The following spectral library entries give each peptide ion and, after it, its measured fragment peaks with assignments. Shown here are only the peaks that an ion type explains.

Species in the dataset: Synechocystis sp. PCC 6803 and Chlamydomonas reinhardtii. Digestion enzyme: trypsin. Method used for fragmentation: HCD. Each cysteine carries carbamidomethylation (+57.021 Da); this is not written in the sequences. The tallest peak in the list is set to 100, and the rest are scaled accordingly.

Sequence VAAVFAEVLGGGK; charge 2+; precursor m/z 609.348
{242.150, 100} b3, {877.473, 88} y9, {171.112, 70} b2, {143.118, 53} a2, {318.176, 41} y4,
{730.407, 38} y8, {431.260, 25} y5, {1047.579, 24} y11, {530.329, 23} y6, {120.081, 21} Imm-F,
{659.371, 19} y7, {976.552, 14} y10
Confidence: 0.99